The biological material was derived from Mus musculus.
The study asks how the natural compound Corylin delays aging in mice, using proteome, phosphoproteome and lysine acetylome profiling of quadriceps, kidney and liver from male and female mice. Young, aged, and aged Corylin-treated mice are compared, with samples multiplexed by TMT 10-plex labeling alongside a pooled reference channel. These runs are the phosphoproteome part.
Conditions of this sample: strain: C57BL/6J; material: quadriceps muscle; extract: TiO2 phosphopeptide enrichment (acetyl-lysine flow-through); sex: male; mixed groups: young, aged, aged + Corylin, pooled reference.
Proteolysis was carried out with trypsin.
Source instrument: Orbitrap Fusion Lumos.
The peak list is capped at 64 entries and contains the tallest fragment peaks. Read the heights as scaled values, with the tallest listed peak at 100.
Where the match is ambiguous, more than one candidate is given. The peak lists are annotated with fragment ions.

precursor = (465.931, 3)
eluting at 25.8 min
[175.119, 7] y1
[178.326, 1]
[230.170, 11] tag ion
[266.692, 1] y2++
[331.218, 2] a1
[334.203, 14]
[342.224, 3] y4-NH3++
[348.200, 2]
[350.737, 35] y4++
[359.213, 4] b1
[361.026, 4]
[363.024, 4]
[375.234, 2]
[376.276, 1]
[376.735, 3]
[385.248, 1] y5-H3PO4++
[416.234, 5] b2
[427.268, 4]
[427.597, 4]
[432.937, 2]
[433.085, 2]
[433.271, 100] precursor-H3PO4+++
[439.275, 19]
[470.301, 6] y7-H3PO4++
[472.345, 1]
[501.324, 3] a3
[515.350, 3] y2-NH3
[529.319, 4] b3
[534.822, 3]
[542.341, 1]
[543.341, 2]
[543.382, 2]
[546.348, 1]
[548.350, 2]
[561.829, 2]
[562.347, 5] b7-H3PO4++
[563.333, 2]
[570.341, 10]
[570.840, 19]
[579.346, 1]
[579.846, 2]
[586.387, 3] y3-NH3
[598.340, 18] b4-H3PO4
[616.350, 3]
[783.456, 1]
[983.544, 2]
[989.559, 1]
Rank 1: [+229.1629]-EGLS[+79.9663]PAK[+229.1629]R, near certain
PTMs: a TMT 6/10/11-plex tag on the N-terminus, phosphorylation on S4 and a TMT 6/10/11-plex tag on K7; Calculated mass: 1394.7689 Da; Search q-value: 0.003; Precursor neutral mass: 1394.771 Da